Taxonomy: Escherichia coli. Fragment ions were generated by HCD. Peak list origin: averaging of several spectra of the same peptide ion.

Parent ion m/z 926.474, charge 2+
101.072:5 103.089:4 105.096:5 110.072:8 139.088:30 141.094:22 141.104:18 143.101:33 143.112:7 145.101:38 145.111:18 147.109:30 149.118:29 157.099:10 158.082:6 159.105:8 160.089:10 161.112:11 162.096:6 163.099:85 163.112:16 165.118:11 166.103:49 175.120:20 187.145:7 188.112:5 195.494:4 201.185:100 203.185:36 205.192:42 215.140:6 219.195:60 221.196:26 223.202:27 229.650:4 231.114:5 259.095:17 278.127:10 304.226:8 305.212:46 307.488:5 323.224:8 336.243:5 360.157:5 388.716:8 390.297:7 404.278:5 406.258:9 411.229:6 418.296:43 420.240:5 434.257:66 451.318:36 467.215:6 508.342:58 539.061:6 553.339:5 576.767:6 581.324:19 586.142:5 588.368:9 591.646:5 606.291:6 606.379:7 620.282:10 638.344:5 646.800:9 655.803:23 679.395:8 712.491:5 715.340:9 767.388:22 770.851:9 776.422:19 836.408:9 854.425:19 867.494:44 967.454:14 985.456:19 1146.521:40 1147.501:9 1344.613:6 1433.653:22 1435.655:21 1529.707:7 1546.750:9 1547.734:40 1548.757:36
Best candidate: (+304.21)-EFGESMPFDGK(+304.21), 0.99
PTMs: an iTRAQ 8-plex tag on the N-terminus and an iTRAQ 8-plex tag on K11
Matched intensity: 23%
Protein's organism: Escherichia coli
Order not shown by the fragments: P7-D9
Fragment matches: cleaved tag = 305.21, int PFD = 360.16, a1 = 406.26, b1 = 434.26, y1 = 451.32, y2 = 508.34, b2 = 581.32, b3 = 638.34, b4 = 767.39, b5-H2O = 836.41, b5 = 854.43, y5 = 867.49, b6-H2O = 967.45, b6 = 985.46, b9 = 1344.61